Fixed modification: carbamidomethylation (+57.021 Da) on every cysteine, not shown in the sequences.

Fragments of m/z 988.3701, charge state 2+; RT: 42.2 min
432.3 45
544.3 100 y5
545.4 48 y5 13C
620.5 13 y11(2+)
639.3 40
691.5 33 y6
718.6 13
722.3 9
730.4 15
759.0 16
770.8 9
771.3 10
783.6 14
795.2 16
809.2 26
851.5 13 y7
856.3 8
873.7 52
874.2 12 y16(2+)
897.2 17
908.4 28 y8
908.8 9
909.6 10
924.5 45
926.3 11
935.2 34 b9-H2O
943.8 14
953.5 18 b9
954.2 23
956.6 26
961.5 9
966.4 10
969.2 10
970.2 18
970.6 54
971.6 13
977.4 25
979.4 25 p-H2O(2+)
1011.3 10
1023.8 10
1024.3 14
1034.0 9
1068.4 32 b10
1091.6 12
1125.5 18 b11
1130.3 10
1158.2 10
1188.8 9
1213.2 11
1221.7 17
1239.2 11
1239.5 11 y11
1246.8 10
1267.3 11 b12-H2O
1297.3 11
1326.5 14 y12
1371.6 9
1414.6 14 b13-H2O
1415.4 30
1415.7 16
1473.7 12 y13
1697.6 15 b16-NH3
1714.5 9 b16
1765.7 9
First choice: NDEGSM[Oxidation]SDTN[Deamidated]GCFPGQSR, 0.98
Formula: C75H114N24O35S2
Calculated monoisotopic mass: 1974.7320 Da
Precursor mass error: -3.2 ppm
Share of listed intensity explained: 37%
Bonds covered: 10 of 17
Source protein: Uncharacterized protein (AB1Y20_022078, A0AB34JF42)
Species: Prymnesium parvum
Order taken from the database: N1-D2, E3-S5, D8-T9, P14-Q16, S17-R18

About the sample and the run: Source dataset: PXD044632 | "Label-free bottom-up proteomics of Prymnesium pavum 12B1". The sample was sourced from Prymnesium parvum. Experimental condition: strain: 12B1; material: lyophilized cell pellet; extract: tryptic peptides (urea/SDS lysate). The digestion used trypsin. The instrument in this experiment was Orbitrap Fusion; ions were fragmented by CID. Fragment tolerance: 0.5 m/z.